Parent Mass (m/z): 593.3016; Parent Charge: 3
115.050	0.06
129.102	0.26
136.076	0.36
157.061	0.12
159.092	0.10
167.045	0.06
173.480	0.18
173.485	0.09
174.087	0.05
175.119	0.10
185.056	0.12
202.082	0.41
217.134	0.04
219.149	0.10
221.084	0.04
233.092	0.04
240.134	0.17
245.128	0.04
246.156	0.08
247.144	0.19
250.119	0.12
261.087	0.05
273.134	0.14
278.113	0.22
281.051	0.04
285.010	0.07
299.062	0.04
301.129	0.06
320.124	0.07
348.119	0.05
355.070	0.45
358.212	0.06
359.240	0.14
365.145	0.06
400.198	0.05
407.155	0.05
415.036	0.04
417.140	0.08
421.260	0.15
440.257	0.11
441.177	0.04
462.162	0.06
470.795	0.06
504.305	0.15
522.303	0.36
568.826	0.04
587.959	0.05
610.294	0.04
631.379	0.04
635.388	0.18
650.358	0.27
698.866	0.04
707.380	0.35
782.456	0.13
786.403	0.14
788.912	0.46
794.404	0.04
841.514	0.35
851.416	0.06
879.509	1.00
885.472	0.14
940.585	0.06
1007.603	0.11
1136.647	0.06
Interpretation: SNYNYEKPFLYLAR
ID confidence: near certain
Modifications: none | Chemical formula: C84H120N20O23 | Calculated monoisotopic mass: 1776.8835 Da | Mass error: -0.3 ppm | Explained intensity: 59% | Cleavages seen: 12 of 13 | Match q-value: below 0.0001 | Source protein: GTP-binding nuclear protein (CHLRE_03g191050v5, A8IRX5) | Organism: Chlamydomonas reinhardtii | Stretches of unproven order: S1-N2
Fragment assignments: {"y7": 879.509, "y12++": 788.912, "b2": 202.082, "y4": 522.303, "Y immonium": 136.076, "y11++": 707.380, "y10++": 650.358, "int. NY": 278.113, "y5": 635.388, "y8++": 504.305, "y3": 359.240, "y6": 782.456, "int. NY-CO": 250.119, "b2-NH3": 185.056, "y8": 1007.603, "y7++": 440.257, "y1": 175.119, "y2": 246.156, "y9": 1136.647, "b4-NH3": 462.162, "b3": 365.145, "int. PFL": 358.212, "int. NYE": 407.155, "a2": 174.087, "b3-NH3": 348.119, "int. PF-CO": 217.134, "int. YNY": 441.177, "y9++": 568.826, "int. PF": 245.128, "y11-NH3++": 698.866}

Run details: Sample species: Chlamydomonas reinhardtii. Conditions of this sample: material: soluble secretome of mating gametes; extract: SDS-PAGE gel slice, tryptic digest. Digested with trypsin. Data were collected with HCD fragmentation on Orbitrap Fusion.